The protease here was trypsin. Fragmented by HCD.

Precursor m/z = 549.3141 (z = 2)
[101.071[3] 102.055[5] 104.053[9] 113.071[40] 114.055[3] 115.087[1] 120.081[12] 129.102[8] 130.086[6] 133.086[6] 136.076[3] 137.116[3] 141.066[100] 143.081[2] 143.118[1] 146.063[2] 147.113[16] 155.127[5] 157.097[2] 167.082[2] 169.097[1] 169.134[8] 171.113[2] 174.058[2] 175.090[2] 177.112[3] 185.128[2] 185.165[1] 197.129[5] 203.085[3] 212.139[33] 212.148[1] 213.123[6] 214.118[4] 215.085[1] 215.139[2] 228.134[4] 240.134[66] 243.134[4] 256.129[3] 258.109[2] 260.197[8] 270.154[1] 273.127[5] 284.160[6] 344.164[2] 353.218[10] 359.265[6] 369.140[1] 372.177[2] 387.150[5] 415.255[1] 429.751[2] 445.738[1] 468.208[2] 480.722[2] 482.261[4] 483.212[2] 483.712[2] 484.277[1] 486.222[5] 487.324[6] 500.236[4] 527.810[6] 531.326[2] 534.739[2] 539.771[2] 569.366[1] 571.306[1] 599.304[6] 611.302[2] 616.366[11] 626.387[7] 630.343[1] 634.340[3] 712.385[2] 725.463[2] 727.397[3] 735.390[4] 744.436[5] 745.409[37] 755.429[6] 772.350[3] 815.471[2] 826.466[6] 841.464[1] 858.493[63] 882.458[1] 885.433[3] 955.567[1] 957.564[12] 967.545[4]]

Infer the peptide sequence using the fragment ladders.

In neutral form, the 2+ precursor at m/z 549.3141 has a mass of 1096.614 Da.

Take water plus a proton (19.018) as the start and read the y series from the C-terminus:
y1 147.113: +128.095 = K
y2 260.197: +113.084 = L/I
y3 359.265: +99.068 = V
y4 487.324: +128.059 = Q
y5 616.366: +129.042 = E
y6 745.409: +129.043 = E
y7 858.493: +113.084 = L/I
y8 957.564: +99.071 = V
From the final y ion to the whole peptide (MH+): 140.06 = P with the terminal +43.01

With a proton (1.007) as the starting point, the b ladder from the N-terminus reads:
b1 141.066: +140.059 = P with the terminal +43.01
b2 240.134: +99.068 = V
b3 353.218: +113.084 = L/I
b4 482.261: +129.043 = E
b5 611.302: +129.041 = E

Record: peptide (+43.01)-PVLEEQVIK, matched; mass 1096.613 Da, calculated. Note that the steps do not separate L from I.

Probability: 0.99
Identified fragments:
Imm-Q	101.071
Imm-E	102.055
a1	113.071
y1-18	129.102
y1-17	130.086
b1	141.066
y1	147.113
a2	212.139
int. LE-28	215.139
int. QV	228.134
b2	240.134
int. LE	243.134
int. EQ	258.109
y2	260.197
b3	353.218
y3	359.265
int. EEQ-18	369.140
int. LEE	372.177
int. EEQ	387.150
y7^2	429.751
b4	482.261
int. EEQV	486.222
y4	487.324
int. LEEQ	500.236
b5	611.302
y5	616.366
y6-18	727.397
y6	745.409
y7-17	841.464
y7	858.493
y8	957.564